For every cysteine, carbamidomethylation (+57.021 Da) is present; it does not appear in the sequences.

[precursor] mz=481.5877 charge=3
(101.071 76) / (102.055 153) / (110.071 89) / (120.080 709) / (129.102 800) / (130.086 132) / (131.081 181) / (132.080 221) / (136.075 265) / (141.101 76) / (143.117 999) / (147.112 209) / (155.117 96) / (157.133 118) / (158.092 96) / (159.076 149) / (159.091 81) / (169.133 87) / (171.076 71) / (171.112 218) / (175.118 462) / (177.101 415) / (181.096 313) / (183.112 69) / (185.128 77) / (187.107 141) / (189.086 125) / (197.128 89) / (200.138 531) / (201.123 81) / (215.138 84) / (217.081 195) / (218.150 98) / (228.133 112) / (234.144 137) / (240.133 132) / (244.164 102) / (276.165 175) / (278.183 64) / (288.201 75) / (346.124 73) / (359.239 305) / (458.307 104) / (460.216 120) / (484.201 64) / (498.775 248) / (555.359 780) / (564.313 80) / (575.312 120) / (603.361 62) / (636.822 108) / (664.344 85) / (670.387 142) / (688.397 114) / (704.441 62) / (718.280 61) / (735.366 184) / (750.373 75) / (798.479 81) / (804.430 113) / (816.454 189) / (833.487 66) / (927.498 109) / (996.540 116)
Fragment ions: y1 +R = 175.118; y2 +L = 288.201; y3 +A = 359.239; y4 +V = 458.307; y5 +P = 555.359; y5²⁺ = 278.183; y6 +D = 670.387; y7 +K = 798.479; y11²⁺ = 636.822; b2 +GL = 171.112; y1-NH3 = 158.092; a2 = 143.117; a3 = 244.164; int TDE = 346.124; immonium E = 102.055
ID: GLTDEEKDPVALR
Confidence in the match: almost certain, 99%
Other candidates: none
Modified residues: none
Chemical formula: C61H103N17O23
Calculated mass: 1441.7413 Da
Intensity explained: 32%
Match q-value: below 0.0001
Organism: Phaeodactylum tricornutum
Precursor neutral mass: 1441.741 Da

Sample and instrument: Sample species: Phaeodactylum tricornutum. The sample: material: cells. Protein cleavage by trypsin. The data come from Q Exactive Plus.